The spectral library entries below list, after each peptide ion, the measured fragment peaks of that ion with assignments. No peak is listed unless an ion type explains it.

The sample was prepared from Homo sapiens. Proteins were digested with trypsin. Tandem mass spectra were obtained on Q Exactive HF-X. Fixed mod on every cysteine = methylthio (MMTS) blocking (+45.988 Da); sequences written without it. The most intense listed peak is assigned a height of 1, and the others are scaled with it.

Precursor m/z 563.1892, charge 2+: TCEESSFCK
120.081:0.159 <imm. F>
223.057:1.000 <a2>
251.050:0.424 <b2>
279.046:0.160 <internal CE>
296.109:0.406 <y2>
380.094:0.135 <b3>
617.242:0.451 <y5>
746.285:0.312 <y6>
857.315:0.181 <y7-H2O>
875.339:0.637 <y7>
1024.326:0.234 <y8>
How sure: secure

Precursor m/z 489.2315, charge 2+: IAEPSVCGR
102.055:0.092 <imm. E>
112.087:0.028 <imm. R-NH3>
157.097:0.052 <internal PS-CO>
157.134:0.536 <a2>
158.092:0.050 <y1-NH3>
167.081:0.038 <internal PS-H2O>
173.092:0.043 <internal AE-CO>
175.119:0.120 <y1>
185.092:0.067 <internal PS>
185.129:0.647 <b2>
201.086:0.082 <internal AE>
209.092:0.091 <internal EP-H2O>
215.115:0.034 <y2-NH3>
227.103:0.020 <internal EP>
232.140:0.077 <y2>
266.149:0.052 <internal PSV-H2O>
284.161:0.042 <internal PSV>
314.173:0.034 <b3>
332.648:0.151 <y6++>
364.112:0.061 <y3-NH3>
381.138:0.288 <y3>
480.206:0.144 <y4>
550.209:0.022 <y5-NH3>
567.237:0.326 <y5>
646.283:0.057 <y6-H2O>
647.268:0.065 <y6-NH3>
664.291:1.000 <y6>
775.326:0.083 <y7-H2O>
776.314:0.035 <y7-NH3>
793.331:0.149 <y7>
864.369:0.214 <y8>
How sure: secure

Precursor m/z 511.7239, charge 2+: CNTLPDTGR
175.118:0.413 <y1>
264.048:0.406 <b2>
333.188:0.677 <y3>
347.085:0.420 <b3-H2O>
545.266:1.000 <y5>
How sure: secure

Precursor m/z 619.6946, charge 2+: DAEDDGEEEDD
102.056:0.233 <imm. E>
116.034:0.113 <y1-H2O>
134.045:0.847 <y1>
159.076:0.293 <a2>
187.071:0.415 <b2>
227.066:0.147 <internal ED-H2O>
231.062:0.247 <y2-H2O>
241.081:0.150 <internal EE-H2O>
245.078:0.217 <internal ED>
249.072:1.000 <y2>
259.091:0.150 <internal EE>
298.104:0.101 <b3-H2O>
302.098:0.149 <internal DGE>
316.113:0.305 <b3>
360.104:0.173 <y3-H2O>
413.130:0.105 <b4-H2O>
417.124:0.090 <internal EDDG>
431.140:0.143 <b4>
445.154:0.065 <internal GEEE>
507.165:0.076 <y4>
528.158:0.119 <b5-H2O>
546.169:0.180 <b5>
585.182:0.068 <b6-H2O>
603.185:0.120 <b6>
675.216:0.092 <y6-H2O>
714.221:0.148 <b7-H2O>
732.235:0.186 <b7>
843.260:0.091 <b8-H2O>
861.276:0.189 <b8>
How sure: secure